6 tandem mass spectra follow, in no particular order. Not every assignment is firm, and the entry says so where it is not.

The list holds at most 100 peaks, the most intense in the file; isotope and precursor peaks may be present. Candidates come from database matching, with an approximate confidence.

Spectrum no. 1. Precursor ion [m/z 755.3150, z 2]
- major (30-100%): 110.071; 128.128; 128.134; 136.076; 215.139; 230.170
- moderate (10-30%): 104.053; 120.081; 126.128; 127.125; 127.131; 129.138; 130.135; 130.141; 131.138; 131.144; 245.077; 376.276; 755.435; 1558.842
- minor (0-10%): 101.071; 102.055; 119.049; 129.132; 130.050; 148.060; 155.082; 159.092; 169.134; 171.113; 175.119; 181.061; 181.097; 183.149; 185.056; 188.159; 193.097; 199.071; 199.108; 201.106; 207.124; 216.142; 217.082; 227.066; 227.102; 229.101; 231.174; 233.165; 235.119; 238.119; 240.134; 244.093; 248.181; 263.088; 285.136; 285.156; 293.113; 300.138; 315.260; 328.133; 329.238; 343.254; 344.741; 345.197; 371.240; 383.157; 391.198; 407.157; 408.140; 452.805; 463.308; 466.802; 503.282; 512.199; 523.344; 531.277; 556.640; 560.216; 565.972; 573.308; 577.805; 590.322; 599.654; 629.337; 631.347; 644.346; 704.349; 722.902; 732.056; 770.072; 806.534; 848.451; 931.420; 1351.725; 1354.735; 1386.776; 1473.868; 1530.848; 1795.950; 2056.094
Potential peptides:
* EGVDEYNEMPMPV | very weak, 35%
Ion assignments: {"215.139": "y2", "383.157": "b4-H2O", "512.199": "b5-H2O", "102.055": "a1", "407.157": "internal EYN", "408.140": "internal DEY", "104.053": "Imm-M", "136.076": "Imm-Y", "126.128": "reporter ion", "127.125": "reporter ion", "127.131": "reporter ion", "128.128": "reporter ion", "128.134": "reporter ion", "129.132": "reporter ion", "129.138": "reporter ion", "130.135": "reporter ion", "130.141": "reporter ion", "131.138": "reporter ion", "131.144": "reporter ion", "216.142": "y2 13C"}

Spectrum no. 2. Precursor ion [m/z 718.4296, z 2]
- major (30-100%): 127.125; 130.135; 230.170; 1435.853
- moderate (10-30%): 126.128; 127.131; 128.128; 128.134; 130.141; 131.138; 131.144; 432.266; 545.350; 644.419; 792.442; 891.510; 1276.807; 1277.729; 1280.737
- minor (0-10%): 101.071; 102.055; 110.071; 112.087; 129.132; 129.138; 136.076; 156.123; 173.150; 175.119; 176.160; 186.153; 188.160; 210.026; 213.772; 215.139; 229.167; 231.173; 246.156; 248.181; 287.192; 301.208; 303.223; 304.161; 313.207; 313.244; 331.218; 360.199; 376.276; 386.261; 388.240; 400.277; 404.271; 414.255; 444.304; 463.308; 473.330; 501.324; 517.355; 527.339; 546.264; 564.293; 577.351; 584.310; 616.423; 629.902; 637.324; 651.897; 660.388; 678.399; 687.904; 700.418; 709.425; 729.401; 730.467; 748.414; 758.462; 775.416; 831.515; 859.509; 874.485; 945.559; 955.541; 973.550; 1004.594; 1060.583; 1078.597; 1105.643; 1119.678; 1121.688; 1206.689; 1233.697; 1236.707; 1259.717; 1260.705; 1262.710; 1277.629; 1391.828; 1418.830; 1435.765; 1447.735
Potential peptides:
* (tmt)-TTLVNTNSK(tmt) | very strong, 99%
Ion assignments: {"376.276": "y1", "463.308": "y2", "577.351": "y3", "678.399": "y4", "792.442": "y5", "891.510": "y6", "1004.594": "y7", "1105.643": "y8", "331.218": "b1", "432.266": "b2", "545.350": "b3", "644.419": "b4", "758.462": "b5", "859.509": "b6", "973.550": "b7", "1060.583": "b8", "660.388": "y4-H2O", "775.416": "y5-NH3", "874.485": "y6-NH3", "414.255": "b2-H2O", "527.339": "b3-H2O", "955.541": "b7-H2O", "303.223": "a1", "404.271": "a2", "517.355": "a3", "616.423": "a4", "730.467": "a5", "831.515": "a6", "945.559": "a7", "709.425": "p-H2O++", "1435.853": "p", "230.170": "intact tag", "126.128": "reporter ion", "127.125": "reporter ion", "127.131": "reporter ion", "128.128": "reporter ion", "128.134": "reporter ion", "129.132": "reporter ion", "129.138": "reporter ion", "130.135": "reporter ion", "130.141": "reporter ion", "131.138": "reporter ion", "131.144": "reporter ion", "231.173": "intact tag 13C"}

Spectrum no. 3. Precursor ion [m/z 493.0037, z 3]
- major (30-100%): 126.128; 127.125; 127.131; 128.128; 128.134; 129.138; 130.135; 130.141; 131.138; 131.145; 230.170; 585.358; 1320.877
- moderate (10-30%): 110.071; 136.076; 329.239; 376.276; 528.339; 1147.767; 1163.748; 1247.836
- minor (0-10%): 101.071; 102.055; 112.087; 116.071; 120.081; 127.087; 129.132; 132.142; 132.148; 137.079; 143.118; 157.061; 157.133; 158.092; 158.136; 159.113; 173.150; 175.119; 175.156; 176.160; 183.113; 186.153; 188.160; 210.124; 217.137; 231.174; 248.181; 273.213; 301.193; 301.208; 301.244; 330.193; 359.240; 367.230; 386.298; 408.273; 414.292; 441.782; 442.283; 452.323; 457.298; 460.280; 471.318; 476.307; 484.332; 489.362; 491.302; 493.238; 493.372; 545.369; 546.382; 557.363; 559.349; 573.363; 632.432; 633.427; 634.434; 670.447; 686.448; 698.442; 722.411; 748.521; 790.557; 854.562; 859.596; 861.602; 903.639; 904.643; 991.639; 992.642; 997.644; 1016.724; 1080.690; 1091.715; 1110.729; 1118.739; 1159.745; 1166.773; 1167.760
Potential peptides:
* (tmt)-VMLIGK(tmt)K(tmt) via the M+1 peak | strong, 95%
Ion assignments: {"376.276": "y1", "790.557": "y3", "903.639": "y4", "452.323": "y4++", "1016.724": "y5", "1147.767": "y6", "329.239": "b1", "460.280": "b2", "573.363": "b3", "686.448": "b4", "301.244": "a1", "545.369": "a3", "230.170": "intact tag", "126.128": "reporter ion", "127.125": "reporter ion", "127.131": "reporter ion", "128.128": "reporter ion", "128.134": "reporter ion", "129.132": "reporter ion", "129.138": "reporter ion", "130.135": "reporter ion", "130.141": "reporter ion", "131.138": "reporter ion", "131.145": "reporter ion", "132.142": "reporter ion 13C", "132.148": "reporter ion 13C", "231.174": "intact tag 13C", "904.643": "y4 13C"}

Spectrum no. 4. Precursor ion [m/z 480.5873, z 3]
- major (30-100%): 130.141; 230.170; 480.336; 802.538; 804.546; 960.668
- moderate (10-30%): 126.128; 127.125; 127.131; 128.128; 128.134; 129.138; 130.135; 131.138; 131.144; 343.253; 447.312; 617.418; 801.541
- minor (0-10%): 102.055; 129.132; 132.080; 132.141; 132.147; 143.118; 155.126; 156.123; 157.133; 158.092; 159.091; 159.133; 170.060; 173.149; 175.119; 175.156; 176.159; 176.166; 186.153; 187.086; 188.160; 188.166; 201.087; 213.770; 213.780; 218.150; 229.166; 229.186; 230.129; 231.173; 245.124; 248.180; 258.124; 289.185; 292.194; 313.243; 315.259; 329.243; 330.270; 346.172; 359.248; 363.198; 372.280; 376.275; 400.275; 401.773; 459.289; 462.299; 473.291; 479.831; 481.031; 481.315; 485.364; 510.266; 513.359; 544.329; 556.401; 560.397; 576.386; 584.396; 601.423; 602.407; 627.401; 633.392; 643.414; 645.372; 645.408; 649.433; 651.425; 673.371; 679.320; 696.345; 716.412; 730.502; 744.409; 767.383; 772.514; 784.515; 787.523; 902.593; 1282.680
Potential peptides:
* K(tmt)DAEAWFTSR | strong, 85%
* (tmt)-KDAEAWFTSR | very weak, 5%
Ion assignments for the leading candidate: {"175.119": "y1", "363.198": "y3", "510.266": "y4", "696.345": "y5", "767.383": "y6", "473.291": "b2", "544.329": "b3", "673.371": "b4", "744.409": "b5", "158.092": "y1-NH3", "245.124": "y2-NH3", "346.172": "y3-NH3", "679.320": "y5-NH3", "330.270": "a1", "645.372": "a4", "716.412": "a5", "102.055": "Imm-E", "159.091": "Imm-W", "230.170": "intact tag", "126.128": "reporter ion", "127.125": "reporter ion", "127.131": "reporter ion", "128.128": "reporter ion", "128.134": "reporter ion", "129.132": "reporter ion", "129.138": "reporter ion", "130.135": "reporter ion", "130.141": "reporter ion", "131.138": "reporter ion", "131.144": "reporter ion", "132.141": "reporter ion 13C", "132.147": "reporter ion 13C", "231.173": "intact tag 13C"}

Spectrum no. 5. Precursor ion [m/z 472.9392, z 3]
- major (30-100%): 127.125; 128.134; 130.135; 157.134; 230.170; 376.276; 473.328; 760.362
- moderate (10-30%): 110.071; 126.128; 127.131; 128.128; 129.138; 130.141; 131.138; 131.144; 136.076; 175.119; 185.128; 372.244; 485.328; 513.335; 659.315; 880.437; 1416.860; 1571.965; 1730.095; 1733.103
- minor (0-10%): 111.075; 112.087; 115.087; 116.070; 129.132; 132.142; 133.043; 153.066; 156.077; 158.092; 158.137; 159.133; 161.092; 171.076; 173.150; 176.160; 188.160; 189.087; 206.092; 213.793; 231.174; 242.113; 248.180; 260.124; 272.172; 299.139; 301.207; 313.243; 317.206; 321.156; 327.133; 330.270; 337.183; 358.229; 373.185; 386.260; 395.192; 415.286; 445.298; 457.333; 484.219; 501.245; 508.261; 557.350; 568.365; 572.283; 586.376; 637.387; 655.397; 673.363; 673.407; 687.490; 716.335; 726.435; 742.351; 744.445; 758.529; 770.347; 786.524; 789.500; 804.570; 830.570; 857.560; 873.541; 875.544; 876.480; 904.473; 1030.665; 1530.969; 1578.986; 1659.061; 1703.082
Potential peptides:
* (tmt)-AAITSAC(cam)HK(tmt) | very strong, 99%
Ion assignments: {"376.276": "y1", "513.335": "y2", "673.363": "y3", "337.183": "y3++", "301.207": "b1", "372.244": "b2", "485.328": "b3", "586.376": "b4", "673.407": "b5", "744.445": "b6", "904.473": "b7", "568.365": "b4-H2O", "655.397": "b5-H2O", "726.435": "b6-H2O", "457.333": "a3", "876.480": "a7", "242.113": "internal TSA-H2O", "260.124": "internal TSA", "110.071": "Imm-H", "133.043": "Imm-C(cam)", "230.170": "intact tag", "126.128": "reporter ion", "127.125": "reporter ion", "127.131": "reporter ion", "128.128": "reporter ion", "128.134": "reporter ion", "129.132": "reporter ion", "129.138": "reporter ion", "130.135": "reporter ion", "130.141": "reporter ion", "131.138": "reporter ion", "131.144": "reporter ion", "111.075": "Imm-H 13C", "132.142": "reporter ion 13C", "231.174": "intact tag 13C"}

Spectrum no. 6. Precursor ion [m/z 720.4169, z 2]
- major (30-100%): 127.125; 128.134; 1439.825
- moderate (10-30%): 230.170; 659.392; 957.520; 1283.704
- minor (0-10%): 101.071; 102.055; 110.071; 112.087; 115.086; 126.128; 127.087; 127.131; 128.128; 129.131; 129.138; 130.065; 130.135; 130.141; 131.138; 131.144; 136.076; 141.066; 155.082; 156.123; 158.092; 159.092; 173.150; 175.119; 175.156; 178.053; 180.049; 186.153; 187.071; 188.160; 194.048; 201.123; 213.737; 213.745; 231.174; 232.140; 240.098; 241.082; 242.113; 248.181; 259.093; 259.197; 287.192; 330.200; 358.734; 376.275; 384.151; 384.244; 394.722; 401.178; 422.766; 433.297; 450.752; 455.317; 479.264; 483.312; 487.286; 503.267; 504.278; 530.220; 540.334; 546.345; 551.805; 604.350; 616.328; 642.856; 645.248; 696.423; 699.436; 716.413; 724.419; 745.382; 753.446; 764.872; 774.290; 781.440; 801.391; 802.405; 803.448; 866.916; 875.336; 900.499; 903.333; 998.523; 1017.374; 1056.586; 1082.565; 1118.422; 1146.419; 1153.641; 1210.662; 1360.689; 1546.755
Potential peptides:
* (tmt)-GPVGPSGP(ox)P(ox)GK(tmt) | moderate, 75%
Ion assignments: {"376.275": "y1", "433.297": "y2", "546.345": "y3", "659.392": "y4", "716.413": "y5", "803.448": "y6", "900.499": "y7", "450.752": "y7++", "957.520": "y8", "479.264": "y8++", "1056.586": "y9", "1153.641": "y10", "287.192": "b1", "384.244": "b2", "483.312": "b3", "540.334": "b4", "724.419": "b6", "781.440": "b7", "259.197": "a1", "455.317": "a3", "696.423": "a6", "753.446": "a7", "1439.825": "p", "242.113": "internal GPS", "230.170": "intact tag", "126.128": "reporter ion", "127.125": "reporter ion", "127.131": "reporter ion", "128.128": "reporter ion", "128.134": "reporter ion", "129.131": "reporter ion", "129.138": "reporter ion", "130.135": "reporter ion", "130.141": "reporter ion", "131.138": "reporter ion", "131.144": "reporter ion", "231.174": "intact tag 13C"}

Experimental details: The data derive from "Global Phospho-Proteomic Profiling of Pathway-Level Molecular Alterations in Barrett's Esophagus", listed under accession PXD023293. Taxon: Homo sapiens. Proteins were digested with trypsin. Instrument used: Q Exactive HF-X. Fragment peaks have been charge-reduced to 1+ wherever their charge could be determined.